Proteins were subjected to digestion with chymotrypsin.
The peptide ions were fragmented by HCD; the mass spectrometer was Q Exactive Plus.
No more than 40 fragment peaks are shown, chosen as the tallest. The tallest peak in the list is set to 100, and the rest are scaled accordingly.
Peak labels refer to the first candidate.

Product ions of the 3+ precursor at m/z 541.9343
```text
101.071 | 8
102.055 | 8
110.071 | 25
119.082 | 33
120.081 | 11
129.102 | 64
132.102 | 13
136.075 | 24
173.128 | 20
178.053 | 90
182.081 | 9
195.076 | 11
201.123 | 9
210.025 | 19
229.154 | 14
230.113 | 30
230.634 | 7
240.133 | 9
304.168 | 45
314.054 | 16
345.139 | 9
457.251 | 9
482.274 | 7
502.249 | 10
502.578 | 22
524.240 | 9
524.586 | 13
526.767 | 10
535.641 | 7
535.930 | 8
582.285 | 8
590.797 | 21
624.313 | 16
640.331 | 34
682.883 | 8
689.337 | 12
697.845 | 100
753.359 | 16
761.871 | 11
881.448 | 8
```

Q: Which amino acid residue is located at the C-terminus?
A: Phenylalanine, F.

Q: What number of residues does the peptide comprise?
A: Number of residues: 13.

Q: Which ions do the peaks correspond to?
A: 101.071 = Imm-Q, 102.055 = Imm-E, 120.081 = Imm-F, 230.113 = b2+, 304.168 = y4++, 345.139 = b3+, 526.767 = y8++, 535.930 = parent-H2O+++, 582.285 = y9-NH3++, 590.797 = y9++, 640.331 = y10++, 689.337 = y11-NH3++, 697.845 = y11++, 753.359 = y12-NH3++, 761.871 = y12++

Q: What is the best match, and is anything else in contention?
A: TQDVQKAMDERRF
Confidence: 99%
Close rivals: none